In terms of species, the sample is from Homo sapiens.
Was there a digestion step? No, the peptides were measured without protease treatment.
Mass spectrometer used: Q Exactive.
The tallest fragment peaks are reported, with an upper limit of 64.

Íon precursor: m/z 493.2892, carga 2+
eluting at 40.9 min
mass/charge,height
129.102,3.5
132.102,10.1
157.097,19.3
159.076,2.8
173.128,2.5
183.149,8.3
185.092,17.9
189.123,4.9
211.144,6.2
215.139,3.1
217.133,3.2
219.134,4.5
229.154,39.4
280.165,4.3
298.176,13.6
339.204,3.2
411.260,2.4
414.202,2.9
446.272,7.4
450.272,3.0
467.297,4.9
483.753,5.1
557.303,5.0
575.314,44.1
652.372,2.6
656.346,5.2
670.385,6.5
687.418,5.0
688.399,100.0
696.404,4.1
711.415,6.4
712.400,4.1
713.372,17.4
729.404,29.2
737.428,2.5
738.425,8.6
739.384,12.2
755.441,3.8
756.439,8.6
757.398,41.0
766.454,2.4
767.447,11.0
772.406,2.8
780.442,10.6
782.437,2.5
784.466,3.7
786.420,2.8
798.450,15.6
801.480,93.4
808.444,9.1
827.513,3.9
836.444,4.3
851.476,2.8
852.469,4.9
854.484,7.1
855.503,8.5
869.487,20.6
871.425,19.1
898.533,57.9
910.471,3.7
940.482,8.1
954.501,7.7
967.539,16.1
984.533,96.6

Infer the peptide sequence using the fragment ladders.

Precursor: m/z 493.2892; charge: 2+; neutral mass: 984.564 Da.

y series read C-terminus first; origin at water plus a proton (19.018):
y1 132.102: +113.084 = L/I
y2 219.134: +87.032 = S
y4 446.272: +227.138 = a gap that could be A + R, or L/I + N, or Q + V
y5 575.314: +129.042 = E
y6 688.399: +113.085 = L/I
y7 801.480: +113.081 = L/I
y8 898.533: +97.053 = P
Beyond the last y ion, up to the whole peptide (MH+): 87.04 = S

b series (read from the N-terminus; start 1.007, a proton):
b2 185.092: +184.085 = a gap that could be P + S
b3 298.176: +113.084 = L/I
b4 411.260: +113.084 = L/I
b6 696.404: +285.144 = a gap that could be E + R, or V + W
b7 767.447: +71.043 = A
(MH+ - H2O) less the final b ion: 200.11 = a gap that could be L/I + S, or T + V

Joining the ladders at b 696.404 and y 446.272: 156.10 = R

Match = SPLLERASL, mass (calc.) = 984.560 Da. Telling L from I takes more than these masses.

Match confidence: 99%
Peak identities: 688.399 (y6), 801.480 (y7), 898.533 (y8), 575.314 (y5), 157.097 (a2), 185.092 (b2), 298.176 (b3), 767.447 (b7), 132.102 (y1), 183.149 (int. PL-CO), 446.272 (y4), 670.385 (y6-H2O), 211.144 (int. PL), 557.303 (y5-H2O), 219.134 (y2), 280.165 (b3-H2O), 696.404 (b6), 159.076 (int. AS), 411.260 (b4)